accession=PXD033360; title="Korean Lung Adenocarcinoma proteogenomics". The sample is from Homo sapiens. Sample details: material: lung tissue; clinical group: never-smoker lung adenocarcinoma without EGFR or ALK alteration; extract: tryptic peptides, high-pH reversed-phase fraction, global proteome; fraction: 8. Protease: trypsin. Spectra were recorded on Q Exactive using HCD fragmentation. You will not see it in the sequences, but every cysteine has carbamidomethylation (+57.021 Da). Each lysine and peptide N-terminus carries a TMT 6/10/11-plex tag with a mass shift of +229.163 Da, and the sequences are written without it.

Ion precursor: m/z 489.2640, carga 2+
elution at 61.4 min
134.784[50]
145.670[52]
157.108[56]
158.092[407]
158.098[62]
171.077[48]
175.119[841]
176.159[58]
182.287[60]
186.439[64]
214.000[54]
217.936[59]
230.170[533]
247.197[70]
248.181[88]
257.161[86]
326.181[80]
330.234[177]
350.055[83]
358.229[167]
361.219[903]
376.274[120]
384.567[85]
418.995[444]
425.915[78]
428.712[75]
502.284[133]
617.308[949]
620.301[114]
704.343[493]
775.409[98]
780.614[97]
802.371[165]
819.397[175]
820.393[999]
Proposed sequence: QSGDSVR
Estimated confidence: strong
Modified residues: only the fixed ones
Theoretical neutral mass: 976.5141 Da
Precursor error: -0.6 ppm
Explained intensity: 61%
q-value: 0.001
Protein: Unconventional myosin-XVIIIa (MYO18A, Q92614)
Position in protein: 298-304
Organism: Homo sapiens
Order not fixed by the main ion series: S2-G3
Identified fragments:
mz,ion
175.119,y1
361.219,y3
620.301,y6
358.229,b1
502.284,b3
617.308,b4
704.343,b5
157.108,y1-H2O
158.092,y1-NH3
257.161,y2-NH3
330.234,a1
230.170,tag ion